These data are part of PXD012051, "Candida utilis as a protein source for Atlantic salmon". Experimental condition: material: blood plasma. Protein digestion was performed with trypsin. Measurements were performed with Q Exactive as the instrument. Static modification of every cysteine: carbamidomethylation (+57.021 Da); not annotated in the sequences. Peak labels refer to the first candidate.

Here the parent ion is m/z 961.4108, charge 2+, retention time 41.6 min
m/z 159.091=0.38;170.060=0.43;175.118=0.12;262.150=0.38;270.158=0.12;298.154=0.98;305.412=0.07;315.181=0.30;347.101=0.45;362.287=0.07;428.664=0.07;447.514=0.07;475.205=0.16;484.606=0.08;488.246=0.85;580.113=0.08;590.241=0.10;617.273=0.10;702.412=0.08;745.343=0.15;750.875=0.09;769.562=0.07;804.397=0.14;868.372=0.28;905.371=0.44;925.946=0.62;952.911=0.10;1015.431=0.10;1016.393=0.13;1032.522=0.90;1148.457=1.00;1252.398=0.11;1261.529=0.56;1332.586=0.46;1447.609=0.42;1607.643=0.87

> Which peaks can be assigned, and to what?
y1 175.12, y2 262.15, y4 488.25, y6 745.34, y7 905.37, y9 1148.46, y10 1261.53, y11 1332.59, y12 1447.61, y13 1607.64, y14 2+ 868.37, b2 315.18, b3 475.21, b4 590.24, y8-H2O 1015.43, y8-NH3 1016.39, b2-NH3 298.15, p-NH3 2+ 952.91, internal-CDA 347.10, imm. W 159.09

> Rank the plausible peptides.
1. WKCDAIDQCQEPESR 99%

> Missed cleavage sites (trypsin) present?
Total missed: 1 (after K2).

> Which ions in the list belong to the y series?
y1, y2, y4, y6, y7, y9, y10, y11, y12, y13 and y14.